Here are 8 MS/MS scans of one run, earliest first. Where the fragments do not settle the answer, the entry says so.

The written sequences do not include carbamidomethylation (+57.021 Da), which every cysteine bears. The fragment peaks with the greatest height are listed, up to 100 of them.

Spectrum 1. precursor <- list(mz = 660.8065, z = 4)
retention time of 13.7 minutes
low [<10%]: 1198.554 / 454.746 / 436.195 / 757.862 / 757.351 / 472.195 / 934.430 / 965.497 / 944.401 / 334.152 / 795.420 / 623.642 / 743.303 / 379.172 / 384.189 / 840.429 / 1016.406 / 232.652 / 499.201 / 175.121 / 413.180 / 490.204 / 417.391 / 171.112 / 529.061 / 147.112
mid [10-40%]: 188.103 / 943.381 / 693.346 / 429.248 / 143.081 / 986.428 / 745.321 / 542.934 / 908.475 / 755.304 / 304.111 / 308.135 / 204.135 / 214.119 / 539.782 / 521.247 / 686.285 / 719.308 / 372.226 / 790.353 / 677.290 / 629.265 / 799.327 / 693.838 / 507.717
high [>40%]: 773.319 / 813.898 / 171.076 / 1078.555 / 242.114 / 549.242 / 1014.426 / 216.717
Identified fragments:
ion	m/z
y1	147.112
y2	204.135
y4	372.226
y5	429.248
y10	908.475
y10^2	454.746
y11	965.497
y12	1078.555
y12^2	539.782
y15^2	693.346
y18^2	813.898
y18^3	542.934
b6	629.265
b7	686.285
b8	773.319
b10	943.381
b10^2	472.195
b11	1014.426
b11^2	507.717
b8-H2O	755.304
b11-NH3^2	499.201
a8	745.321
a11	986.428
int(P[Oxidation]G-CO)	143.081
int(P[Oxidation]G)	171.076
int(P[Oxidation]GA)	242.114
int(P[Oxidation]GH)	308.135
int(AP[Oxidation]GH)	379.172
int(P[Oxidation]GAP[Oxidation]GH)	549.242
Candidate sequences:
- GDRGENGSP[Oxidation]GAP[Oxidation]GAP[Oxidation]GHP[Oxidation]GP[Oxidation]P[Oxidation]GPVGPAGK (35%)
- GDRGENGSP[Oxidation]GAP[Oxidation]GAP[Oxidation]GHP[Oxidation]GPP[Oxidation]GP[Oxidation]VGPAGK (35%)
Localization is not certain.

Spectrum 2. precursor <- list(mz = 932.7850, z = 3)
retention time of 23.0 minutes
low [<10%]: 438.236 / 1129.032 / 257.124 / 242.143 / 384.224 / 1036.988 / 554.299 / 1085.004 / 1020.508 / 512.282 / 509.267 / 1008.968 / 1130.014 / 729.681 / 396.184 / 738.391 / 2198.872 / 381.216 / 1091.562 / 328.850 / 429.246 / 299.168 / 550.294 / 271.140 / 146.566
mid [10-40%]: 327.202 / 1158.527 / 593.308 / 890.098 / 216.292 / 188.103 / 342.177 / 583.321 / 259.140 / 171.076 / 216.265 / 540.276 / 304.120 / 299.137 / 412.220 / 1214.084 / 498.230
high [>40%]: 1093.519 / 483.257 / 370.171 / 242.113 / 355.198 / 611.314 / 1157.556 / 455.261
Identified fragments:
ion	m/z
y6	554.299
y8	738.391
y12	1020.508
y13	1091.562
y24^2	1036.988
y25^2	1093.519
y26^2	1129.032
y27^2	1157.556
y28^2	1214.084
y31^3	890.098
b3	242.113
b4	299.137
b5	370.171
b6	483.257
b7	540.276
b8	611.314
y25-NH3^2	1085.004
b8-H2O	593.308
a4	271.140
a5	342.177
a6	455.261
a7	512.282
a8	583.321
int(P[Oxidation]G)	171.076
int(GAIG)	299.168
int(P[Oxidation]GAI)	355.198
int(P[Oxidation]GPAG)	396.184
int(P[Oxidation]GAIG)	412.220
Candidate sequences:
- GAP[Oxidation]GAIGAP[Oxidation]GPAGANGDRGEAGPAGP[Oxidation]AGPAGPR (25%)
- GAP[Oxidation]GAIGAP[Oxidation]GPAGANGDRGEAGPAGPAGPAGP[Oxidation]R (10%)
Localization is not certain.

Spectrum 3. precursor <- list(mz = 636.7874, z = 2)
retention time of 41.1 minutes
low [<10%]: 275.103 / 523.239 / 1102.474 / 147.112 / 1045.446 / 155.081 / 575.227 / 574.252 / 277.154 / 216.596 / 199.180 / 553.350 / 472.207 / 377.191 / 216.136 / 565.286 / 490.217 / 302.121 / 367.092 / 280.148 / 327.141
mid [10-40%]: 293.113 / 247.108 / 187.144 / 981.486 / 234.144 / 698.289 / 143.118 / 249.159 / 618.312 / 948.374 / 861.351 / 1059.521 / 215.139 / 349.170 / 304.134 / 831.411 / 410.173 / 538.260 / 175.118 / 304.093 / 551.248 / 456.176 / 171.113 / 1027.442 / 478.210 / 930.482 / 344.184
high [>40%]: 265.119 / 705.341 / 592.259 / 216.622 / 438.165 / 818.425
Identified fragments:
ion	m/z
y4	538.260
y5	698.289
y6	861.351
y7	948.374
y8	1045.446
y9	1102.474
b2	171.113
y8-H2O	1027.442
a2	143.118
Candidate sequences:
- GLGPSYCSFRE (90%)

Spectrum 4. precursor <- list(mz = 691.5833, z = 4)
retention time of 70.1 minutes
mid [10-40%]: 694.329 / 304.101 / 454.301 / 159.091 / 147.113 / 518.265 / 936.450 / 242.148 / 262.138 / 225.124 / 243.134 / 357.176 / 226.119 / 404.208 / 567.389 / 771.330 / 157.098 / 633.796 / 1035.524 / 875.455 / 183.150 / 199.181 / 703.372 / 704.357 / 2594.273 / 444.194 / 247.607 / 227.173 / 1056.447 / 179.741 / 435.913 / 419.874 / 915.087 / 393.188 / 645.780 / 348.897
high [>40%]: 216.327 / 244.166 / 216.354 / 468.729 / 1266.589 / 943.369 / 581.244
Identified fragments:
ion	m/z
y1	147.113
y2	262.138
y6	771.330
y8	943.369
y9	1056.447
y11	1266.589
y11^2	633.796
b5	581.244
b6	694.329
b7^2	404.208
b8	936.450
b8^2	468.729
b9	1035.524
b9^2	518.265
Candidate sequences:
- DGRDHIIEVVGSSMPLIGDHQDEDK with an M+1 precursor (80%)
- DGRDHIIQ[Deamidated]VVGSSMPLIGDHQDEDK with an M+1 precursor (10%)

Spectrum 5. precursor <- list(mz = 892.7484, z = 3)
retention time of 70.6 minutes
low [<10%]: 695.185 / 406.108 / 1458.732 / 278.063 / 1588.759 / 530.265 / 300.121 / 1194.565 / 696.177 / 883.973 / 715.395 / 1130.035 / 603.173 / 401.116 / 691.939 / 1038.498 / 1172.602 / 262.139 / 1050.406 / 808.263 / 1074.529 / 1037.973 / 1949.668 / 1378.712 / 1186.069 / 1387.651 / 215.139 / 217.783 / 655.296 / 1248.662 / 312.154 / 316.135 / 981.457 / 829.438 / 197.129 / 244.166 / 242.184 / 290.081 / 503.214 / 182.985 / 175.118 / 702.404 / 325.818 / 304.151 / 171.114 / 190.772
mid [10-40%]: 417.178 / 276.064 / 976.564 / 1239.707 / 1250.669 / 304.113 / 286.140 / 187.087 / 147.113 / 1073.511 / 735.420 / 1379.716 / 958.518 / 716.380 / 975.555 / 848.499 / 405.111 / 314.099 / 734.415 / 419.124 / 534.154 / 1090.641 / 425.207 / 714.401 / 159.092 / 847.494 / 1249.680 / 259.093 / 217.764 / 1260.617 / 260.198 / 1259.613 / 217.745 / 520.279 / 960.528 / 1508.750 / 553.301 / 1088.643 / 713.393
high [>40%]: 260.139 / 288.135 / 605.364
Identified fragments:
ion	m/z
y1	147.113
y2	262.139
y3	425.207
y4	553.301
y6	829.438
y8	1073.511
y9	1172.602
y10	1259.613
y11	1387.651
y12	1458.732
y17^2	1037.973
y19^2	1130.035
y20^2	1194.565
b2	288.135
b3	417.178
b4	530.265
a2	260.139
immonium W	159.092
y10 M+1	1260.617
Candidate sequences:
- TWELANNMQEAQSVDEIYKYDK with an M+1 precursor (99%)

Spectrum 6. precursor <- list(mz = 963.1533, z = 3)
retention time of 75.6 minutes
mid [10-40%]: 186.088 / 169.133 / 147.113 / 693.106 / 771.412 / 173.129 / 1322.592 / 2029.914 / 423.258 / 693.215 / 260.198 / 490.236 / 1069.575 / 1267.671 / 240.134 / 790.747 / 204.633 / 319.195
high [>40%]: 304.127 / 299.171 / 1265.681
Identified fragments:
ion	m/z
y1	147.113
y2	260.198
y3	423.258
y6	771.412
y9	1069.575
y11	1265.681
b2	186.088
b3	299.171
int(PAA)	240.134
Candidate sequences:
- NALPAAGGAAGSGDGPQLDPVAVQNYAYLK with an M+2 precursor (90%)

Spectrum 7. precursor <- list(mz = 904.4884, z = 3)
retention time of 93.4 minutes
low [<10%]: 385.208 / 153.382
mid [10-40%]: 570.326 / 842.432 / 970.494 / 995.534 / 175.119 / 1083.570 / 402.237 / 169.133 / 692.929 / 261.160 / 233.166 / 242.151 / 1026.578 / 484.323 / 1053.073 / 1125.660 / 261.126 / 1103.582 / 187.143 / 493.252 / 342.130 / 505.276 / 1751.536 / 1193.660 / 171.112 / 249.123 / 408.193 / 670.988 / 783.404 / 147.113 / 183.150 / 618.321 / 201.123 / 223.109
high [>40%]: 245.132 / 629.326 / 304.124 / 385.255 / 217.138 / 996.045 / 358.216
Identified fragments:
ion	m/z
y1	175.119
y3	385.255
y4	484.323
y9	1026.578
y10	1125.660
y19^2	995.534
b2	245.132
b3	358.216
b4	505.276
a2	217.138
Candidate sequences:
- IMLFTGGPPTQGPGMVVGDELKVPIR with an M+2 precursor (90%)

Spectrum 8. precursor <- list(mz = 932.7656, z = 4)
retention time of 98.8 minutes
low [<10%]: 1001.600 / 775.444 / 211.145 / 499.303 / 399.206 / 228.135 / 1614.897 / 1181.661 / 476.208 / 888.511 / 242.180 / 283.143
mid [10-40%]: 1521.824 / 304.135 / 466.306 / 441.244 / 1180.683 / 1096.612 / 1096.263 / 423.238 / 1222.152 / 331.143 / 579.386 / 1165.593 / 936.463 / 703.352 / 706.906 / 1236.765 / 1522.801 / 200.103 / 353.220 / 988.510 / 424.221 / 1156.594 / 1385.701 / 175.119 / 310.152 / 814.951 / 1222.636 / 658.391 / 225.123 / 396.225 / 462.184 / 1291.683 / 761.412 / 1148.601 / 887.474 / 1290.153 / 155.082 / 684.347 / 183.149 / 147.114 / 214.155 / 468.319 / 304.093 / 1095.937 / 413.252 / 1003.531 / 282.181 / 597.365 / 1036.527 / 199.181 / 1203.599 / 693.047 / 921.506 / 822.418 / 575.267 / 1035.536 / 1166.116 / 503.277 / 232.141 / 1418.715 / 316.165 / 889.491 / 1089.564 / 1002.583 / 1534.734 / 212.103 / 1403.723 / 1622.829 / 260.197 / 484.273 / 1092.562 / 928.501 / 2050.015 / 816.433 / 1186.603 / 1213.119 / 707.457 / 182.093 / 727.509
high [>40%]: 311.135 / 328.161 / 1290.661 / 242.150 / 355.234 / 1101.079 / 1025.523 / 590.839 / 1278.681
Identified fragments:
ion	m/z
y1	175.119
y5	499.303
y8	822.418
y9	936.463
y10	1035.536
y11	1148.601
y14	1521.824
y14^2	761.412
y19	2050.015
y19^2	1025.523
y24^2	1290.153
y31^3	1095.937
b2	200.103
b3	328.161
b4	441.244
b2-H2O	182.093
b3-H2O	310.152
b3-NH3	311.135
b4-H2O	423.238
b4-NH3	424.221
b8-H2O	775.444
b10-H2O	1001.600
b10-NH3	1002.583
a4	413.252
int(PLA)	282.181
int(PFA)	316.165
int(PLAA)	353.220
int(PLAAII)	579.386
y31^3 M+1	1096.263
y24^2 M+1	1290.661
Candidate sequences:
- QAQIPLAAIIKPFATIPSNETPLYLVNHGEAGPVR with an M+2 precursor (90%)

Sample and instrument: Biological source: Bos taurus. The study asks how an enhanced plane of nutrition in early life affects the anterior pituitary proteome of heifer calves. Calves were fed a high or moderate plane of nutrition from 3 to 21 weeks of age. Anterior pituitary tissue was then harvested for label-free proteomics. Experimental condition: material: anterior pituitary; time: 21 weeks of age. Proteins were subjected to digestion with trypsin. Instrument = Q Exactive HF; fragmentation = HCD.